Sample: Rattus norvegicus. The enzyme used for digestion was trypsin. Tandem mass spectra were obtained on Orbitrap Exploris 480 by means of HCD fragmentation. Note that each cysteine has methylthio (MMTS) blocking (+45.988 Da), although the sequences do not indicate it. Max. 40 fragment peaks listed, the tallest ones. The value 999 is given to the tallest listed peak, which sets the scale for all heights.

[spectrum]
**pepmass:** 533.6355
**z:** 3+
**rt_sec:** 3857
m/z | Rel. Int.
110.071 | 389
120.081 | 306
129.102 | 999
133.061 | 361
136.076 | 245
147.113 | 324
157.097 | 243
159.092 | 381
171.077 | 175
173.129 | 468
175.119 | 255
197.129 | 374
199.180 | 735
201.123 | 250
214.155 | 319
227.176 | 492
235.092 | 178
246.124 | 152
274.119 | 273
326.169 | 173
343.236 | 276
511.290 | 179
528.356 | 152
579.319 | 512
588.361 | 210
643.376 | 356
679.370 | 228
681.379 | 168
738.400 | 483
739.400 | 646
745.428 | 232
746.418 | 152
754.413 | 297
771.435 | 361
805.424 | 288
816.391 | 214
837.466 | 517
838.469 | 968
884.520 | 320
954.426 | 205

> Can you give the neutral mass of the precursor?
1597.885 Da; that is (m/z − 1.00728) times 3.

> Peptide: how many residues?
A total of 14 residues.

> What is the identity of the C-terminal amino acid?
K (lysine).

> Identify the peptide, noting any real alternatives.
QITVSWLQDGKPVK 99%

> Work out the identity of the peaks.
m/z 147.113: y1 +K
m/z 343.236: y3 +PV
m/z 528.356: y5 +GK
m/z 643.376: y6 +D
m/z 771.435: y7 +Q
m/z 884.520: y8 +L
m/z 579.319: y10^2 +SW
m/z 679.370: y12^2 +TV
m/z 129.102: y1-H2O
m/z 754.413: y7-NH3
m/z 326.169: b3-NH3
m/z 511.290: b5-H2O
m/z 214.155: a2
m/z 159.092: imm(W)

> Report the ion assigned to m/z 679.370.
m/z 679.370 is labelled y12^2, which refers to the last 12 residues (TVSWLQDGKPVK), charge 2+.

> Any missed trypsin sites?
None present.

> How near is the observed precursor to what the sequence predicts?
Against the calculated m/z of 533.6349, the error is +1.2 ppm.